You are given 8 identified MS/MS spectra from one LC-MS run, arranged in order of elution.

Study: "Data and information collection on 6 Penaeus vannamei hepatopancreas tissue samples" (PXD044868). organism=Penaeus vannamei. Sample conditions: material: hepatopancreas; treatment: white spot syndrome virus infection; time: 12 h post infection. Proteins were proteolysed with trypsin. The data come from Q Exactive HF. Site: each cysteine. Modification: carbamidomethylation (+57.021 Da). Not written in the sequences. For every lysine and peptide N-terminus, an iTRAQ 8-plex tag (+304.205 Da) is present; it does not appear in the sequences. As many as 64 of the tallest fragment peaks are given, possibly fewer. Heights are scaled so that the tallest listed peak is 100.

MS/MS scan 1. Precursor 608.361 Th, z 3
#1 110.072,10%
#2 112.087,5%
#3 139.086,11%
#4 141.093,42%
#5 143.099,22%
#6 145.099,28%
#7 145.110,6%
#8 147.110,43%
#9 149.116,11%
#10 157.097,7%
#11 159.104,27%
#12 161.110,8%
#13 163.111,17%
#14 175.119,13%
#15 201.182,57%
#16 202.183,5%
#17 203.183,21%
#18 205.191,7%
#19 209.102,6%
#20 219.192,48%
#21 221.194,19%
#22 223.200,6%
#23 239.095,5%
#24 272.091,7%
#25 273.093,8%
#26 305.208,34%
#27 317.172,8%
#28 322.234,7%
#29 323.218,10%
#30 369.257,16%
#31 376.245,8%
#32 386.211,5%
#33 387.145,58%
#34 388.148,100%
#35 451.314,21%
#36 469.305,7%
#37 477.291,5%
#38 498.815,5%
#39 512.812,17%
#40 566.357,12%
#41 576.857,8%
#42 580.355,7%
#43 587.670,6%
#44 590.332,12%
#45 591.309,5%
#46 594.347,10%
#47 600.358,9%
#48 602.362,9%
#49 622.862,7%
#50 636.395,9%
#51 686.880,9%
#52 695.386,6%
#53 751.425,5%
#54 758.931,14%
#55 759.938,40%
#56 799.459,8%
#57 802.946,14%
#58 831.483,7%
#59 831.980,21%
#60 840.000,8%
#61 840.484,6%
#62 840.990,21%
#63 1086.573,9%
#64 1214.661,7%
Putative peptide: KGTEYGQK (prob. 0.90)
Elemental formula: C60[13C]21H135N20[15N]3O23; Share of listed intensity explained: 11%; Bonds covered: 5 of 7
Annotation:
451.314 y1
636.395 y3
799.459 y4
1086.573 y7
369.257 b1^2
512.812 b4^2
594.347 b5^2
622.862 b6^2
686.880 b7^2
602.362 parent-18^3

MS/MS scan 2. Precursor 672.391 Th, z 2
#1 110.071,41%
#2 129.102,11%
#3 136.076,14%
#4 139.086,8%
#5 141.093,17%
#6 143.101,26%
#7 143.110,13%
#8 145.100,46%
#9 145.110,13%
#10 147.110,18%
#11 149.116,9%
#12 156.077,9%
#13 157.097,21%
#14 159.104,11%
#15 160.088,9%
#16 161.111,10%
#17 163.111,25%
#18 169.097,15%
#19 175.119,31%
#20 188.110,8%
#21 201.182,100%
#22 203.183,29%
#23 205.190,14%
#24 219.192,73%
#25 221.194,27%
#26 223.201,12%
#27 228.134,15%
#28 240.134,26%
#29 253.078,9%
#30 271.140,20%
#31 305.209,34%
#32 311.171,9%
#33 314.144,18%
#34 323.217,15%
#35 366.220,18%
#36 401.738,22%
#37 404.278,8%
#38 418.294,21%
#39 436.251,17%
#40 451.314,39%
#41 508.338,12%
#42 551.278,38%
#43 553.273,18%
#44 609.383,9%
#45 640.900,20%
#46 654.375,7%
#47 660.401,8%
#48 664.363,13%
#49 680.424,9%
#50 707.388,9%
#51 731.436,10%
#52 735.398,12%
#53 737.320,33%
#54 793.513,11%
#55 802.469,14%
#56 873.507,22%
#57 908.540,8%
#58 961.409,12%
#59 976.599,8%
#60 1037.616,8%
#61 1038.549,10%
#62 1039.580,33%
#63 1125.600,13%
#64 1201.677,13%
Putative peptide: MDLATGK (prob. 0.90)
Elemental formula: C44[13C]14H102N14[15N]2O17S; Share of listed intensity explained: 14%; Bonds covered: 6 of 6; Protein match: Projectin (C7M84_009913, A0A423T5T3)
Annotation:
451.314 y1
508.338 y2
609.383 y3
680.424 y4
793.513 y5
908.540 y6
436.251 b1
551.278 b2
664.363 b3
735.398 b4

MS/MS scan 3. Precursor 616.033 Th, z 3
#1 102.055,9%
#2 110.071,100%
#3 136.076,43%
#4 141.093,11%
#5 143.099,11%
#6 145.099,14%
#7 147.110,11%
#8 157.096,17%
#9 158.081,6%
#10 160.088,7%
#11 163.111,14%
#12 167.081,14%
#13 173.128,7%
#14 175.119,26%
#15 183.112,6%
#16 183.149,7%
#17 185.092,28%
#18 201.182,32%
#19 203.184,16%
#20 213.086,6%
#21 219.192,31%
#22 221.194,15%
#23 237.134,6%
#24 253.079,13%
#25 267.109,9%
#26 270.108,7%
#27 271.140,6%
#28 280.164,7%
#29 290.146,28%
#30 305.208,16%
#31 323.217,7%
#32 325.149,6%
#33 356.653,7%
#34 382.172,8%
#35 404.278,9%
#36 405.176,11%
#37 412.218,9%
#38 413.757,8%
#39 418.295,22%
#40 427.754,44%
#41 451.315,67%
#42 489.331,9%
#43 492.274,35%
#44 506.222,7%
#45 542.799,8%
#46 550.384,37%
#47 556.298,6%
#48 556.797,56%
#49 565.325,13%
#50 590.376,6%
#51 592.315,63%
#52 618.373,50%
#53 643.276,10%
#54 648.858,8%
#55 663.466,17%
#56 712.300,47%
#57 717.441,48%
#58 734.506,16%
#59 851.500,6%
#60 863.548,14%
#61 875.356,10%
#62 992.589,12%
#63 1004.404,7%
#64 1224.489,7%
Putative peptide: IAEVHEEALVK (prob. 0.99)
Elemental formula: C69[13C]14H140N20[15N]2O24; Share of listed intensity explained: 53%; Bonds covered: 10 of 10; Protein match: Oplophorus-luciferin 2-monooxygenase non-catalytic subunit (C7M84_006288, A0A3R7P4H1)
Annotation:
451.315 y1
550.384 y2
663.466 y3
734.506 y4
863.548 y5
992.589 y6
565.325 y7^2
418.295 b1
489.331 b2
618.373 b3
717.441 b4
427.754 b5^2
492.274 b6^2
556.797 b7^2
592.315 b8^2
648.858 b9^2
590.376 a3
237.134 int VH
267.109 int HE
102.055 immonium E
110.071 immonium H

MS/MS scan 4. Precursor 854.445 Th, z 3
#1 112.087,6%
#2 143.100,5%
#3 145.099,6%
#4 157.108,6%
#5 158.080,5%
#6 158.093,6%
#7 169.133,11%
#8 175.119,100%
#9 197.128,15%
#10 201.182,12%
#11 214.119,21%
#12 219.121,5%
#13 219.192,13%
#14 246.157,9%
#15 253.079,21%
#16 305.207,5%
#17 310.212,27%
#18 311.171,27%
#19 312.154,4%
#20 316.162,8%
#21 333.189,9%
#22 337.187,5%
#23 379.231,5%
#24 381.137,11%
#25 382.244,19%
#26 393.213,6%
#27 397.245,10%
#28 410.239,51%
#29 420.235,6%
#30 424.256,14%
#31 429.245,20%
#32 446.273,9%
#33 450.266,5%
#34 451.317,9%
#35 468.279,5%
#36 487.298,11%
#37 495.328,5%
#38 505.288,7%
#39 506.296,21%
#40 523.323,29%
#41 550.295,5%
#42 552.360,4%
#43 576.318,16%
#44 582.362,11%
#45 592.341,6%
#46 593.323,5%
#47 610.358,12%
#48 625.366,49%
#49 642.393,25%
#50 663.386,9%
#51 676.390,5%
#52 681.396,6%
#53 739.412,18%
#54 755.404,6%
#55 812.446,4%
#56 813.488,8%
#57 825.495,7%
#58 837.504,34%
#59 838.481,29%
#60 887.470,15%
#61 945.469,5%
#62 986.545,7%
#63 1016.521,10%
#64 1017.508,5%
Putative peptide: AEAPVDVSGGTASVADDYTK (prob. 0.90)
Elemental formula: C96[13C]14H177N27[15N]2O40; Share of listed intensity explained: 10%; Bonds covered: 8 of 19; Protein match: Spectrin beta chain (C7M84_024728, A0A423U089)
Annotation:
451.317 y1
552.360 y2
945.469 y5
1016.521 y6
505.288 b2
576.318 b3
887.470 b6
986.545 b7
812.446 y4-18
305.207 tag ion

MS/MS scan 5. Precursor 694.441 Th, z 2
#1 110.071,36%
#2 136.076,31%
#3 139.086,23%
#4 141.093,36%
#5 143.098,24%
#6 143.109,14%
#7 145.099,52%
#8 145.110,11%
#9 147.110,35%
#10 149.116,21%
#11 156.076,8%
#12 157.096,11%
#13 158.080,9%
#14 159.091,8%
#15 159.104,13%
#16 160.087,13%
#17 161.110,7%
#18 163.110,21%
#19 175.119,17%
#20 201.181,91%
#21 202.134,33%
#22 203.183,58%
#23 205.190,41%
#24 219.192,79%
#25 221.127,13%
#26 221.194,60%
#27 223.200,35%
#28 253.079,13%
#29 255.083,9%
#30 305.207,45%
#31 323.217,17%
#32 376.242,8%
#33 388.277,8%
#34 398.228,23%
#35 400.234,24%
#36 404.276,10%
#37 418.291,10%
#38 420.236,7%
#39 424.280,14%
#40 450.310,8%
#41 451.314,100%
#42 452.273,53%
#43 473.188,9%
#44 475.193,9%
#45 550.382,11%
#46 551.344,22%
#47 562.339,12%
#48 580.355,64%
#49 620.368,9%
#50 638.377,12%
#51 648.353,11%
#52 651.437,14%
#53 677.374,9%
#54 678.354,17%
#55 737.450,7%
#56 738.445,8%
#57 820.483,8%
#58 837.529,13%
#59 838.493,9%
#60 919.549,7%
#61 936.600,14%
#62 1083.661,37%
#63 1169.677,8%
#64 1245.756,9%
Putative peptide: FVSVTVK (prob. 0.99)
Elemental formula: C51[13C]14H110N14[15N]2O16; Share of listed intensity explained: 20%; Bonds covered: 6 of 6; Protein match: Cj-cadherin (C7M84_005469, A0A3R7SUQ8)
Annotation:
451.314 y1
550.382 y2
651.437 y3
837.529 y5
936.600 y6
452.273 b1
551.344 b2
638.377 b3
737.450 b4
838.493 b5
620.368 b3-18
820.483 b5-18
919.549 b6-18
424.280 a1

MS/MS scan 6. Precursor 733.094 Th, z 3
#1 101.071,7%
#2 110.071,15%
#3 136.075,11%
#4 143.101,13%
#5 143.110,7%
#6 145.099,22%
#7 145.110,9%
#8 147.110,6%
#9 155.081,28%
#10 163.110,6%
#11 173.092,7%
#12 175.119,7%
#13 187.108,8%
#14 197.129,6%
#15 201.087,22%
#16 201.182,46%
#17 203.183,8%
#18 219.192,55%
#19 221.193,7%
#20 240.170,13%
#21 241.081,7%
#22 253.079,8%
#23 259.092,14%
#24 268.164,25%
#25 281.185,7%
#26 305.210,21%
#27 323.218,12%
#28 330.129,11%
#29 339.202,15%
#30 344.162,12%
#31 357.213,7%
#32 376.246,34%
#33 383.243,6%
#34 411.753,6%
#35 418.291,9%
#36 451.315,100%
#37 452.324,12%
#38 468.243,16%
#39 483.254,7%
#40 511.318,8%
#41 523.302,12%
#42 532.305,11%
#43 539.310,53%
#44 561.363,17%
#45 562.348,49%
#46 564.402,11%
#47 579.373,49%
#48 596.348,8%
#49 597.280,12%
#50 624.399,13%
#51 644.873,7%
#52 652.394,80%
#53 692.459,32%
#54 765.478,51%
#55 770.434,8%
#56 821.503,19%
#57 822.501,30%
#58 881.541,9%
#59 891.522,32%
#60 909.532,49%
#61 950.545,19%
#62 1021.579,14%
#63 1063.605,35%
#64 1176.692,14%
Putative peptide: AYIIGSPGLAEEIQK (prob. 0.99)
Elemental formula: C86[13C]14H165N23[15N]2O29; Share of listed intensity explained: 71%; Bonds covered: 14 of 14; Protein match: Phosphoglycolate phosphatase (C7M84_024263, A0A3R7Q051)
Annotation:
451.315 y1
579.373 y2
692.459 y3
821.503 y4
950.545 y5
1021.579 y6
596.348 y8^2
644.873 y9^2
376.246 b1
539.310 b2
652.394 b3
765.478 b4
822.501 b5
909.532 b6
1063.605 b8
1176.692 b9
561.363 y2-18
562.348 y2-17
891.522 b6-18
511.318 a2
624.399 a3
881.541 a6
155.081 int PG
173.092 int AE-28
201.087 int AE
241.081 int EE-18
259.092 int EE
268.164 int PGL
330.129 int AEE
339.202 int PGLA
468.243 int PGLAE
101.071 immonium Q
136.075 immonium Y
305.210 tag ion

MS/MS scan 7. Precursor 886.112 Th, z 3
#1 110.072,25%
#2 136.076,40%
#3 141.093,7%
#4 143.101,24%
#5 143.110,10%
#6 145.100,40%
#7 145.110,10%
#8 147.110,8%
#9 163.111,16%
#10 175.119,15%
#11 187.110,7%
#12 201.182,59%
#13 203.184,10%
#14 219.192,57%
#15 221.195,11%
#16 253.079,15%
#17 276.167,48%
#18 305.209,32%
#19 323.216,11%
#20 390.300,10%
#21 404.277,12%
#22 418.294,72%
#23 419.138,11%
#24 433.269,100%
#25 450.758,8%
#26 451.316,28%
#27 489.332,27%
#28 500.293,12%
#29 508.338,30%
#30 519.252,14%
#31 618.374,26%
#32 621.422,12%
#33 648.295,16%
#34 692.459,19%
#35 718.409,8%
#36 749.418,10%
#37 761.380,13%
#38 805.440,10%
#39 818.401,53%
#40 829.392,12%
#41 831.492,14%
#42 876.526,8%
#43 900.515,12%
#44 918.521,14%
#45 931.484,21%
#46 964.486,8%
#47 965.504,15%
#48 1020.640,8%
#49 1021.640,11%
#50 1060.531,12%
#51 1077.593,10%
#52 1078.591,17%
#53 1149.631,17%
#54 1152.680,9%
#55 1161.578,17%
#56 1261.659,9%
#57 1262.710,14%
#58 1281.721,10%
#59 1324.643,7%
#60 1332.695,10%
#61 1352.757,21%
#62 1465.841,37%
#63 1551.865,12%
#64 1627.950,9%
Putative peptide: QPSTLSVEDAYTELGLEQDTR (prob. 0.99)
Elemental formula: C106[13C]7H182N29[15N]O43; Share of listed intensity explained: 33%; Bonds covered: 15 of 20; Protein match: DnaJ-like protein subfamily C member 13 (C7M84_023836, A0A423U2R8)
Annotation:
175.119 y1
276.167 y2
519.252 y4
648.295 y5
761.380 y6
818.401 y7
931.484 y8
1060.531 y9
1161.578 y10
1324.643 y11
433.269 b1
718.409 b4
831.492 b5
918.521 b6
1261.659 b9
1332.695 b10
900.515 b6-18
136.076 immonium Y
Probable second peptide in the scan: LAEMGSAIALGK, 2+, precursor 885.02. Ions: y1 451.316, b2 489.332, y2 508.338, b3 618.374, y3 621.422, y4 692.459, b4 749.418, y8 1020.640, b8 1077.593

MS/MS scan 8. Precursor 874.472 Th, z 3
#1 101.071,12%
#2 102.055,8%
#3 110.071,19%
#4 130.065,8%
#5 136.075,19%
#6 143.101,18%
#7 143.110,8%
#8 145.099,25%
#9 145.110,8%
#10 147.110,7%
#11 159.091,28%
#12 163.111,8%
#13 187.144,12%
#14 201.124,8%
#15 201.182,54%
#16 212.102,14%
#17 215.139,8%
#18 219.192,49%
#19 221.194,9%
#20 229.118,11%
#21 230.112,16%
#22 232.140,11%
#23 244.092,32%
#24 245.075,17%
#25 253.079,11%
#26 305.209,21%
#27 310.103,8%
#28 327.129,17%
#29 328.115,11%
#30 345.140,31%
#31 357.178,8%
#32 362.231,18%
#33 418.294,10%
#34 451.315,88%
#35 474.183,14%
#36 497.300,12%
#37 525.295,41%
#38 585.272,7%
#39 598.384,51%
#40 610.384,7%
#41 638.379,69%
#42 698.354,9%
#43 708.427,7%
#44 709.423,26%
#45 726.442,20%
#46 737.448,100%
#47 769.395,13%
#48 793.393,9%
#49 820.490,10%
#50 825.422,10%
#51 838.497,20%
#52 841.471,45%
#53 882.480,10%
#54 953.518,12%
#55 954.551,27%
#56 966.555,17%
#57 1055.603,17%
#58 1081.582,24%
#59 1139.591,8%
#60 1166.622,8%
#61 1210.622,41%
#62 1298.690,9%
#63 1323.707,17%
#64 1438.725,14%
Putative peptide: GYLVTQDELDQTLDQFK (prob. 0.99)
Elemental formula: C103[13C]14H185N27[15N]2O38; Share of listed intensity explained: 70%; Bonds covered: 16 of 16; Protein match: DNA-directed RNA polymerases I, II, and III subunit RPABC1 (C7M84_014735, A0A3R7PI13)
Annotation:
451.315 y1
598.384 y2
726.442 y3
841.471 y4
954.551 y5
1055.603 y6
1298.690 y8
362.231 b1
525.295 b2
638.379 b3
737.448 b4
838.497 b5
966.555 b6
1081.582 b7
1210.622 b8
1323.707 b9
1438.725 b10
708.427 y3-18
709.423 y3-17
1166.622 y7-17
820.490 b5-18
497.300 a2
610.384 a3
187.144 int TL-28
201.124 int VT
212.102 int TQ-18
215.139 int TL
229.118 int LD
230.112 int TQ
244.092 int QD
245.075 int DE
327.129 int TQD-18
345.140 int TQD
357.178 int LDQ
474.183 int TQDE
101.071 immonium Q
102.055 immonium E
136.075 immonium Y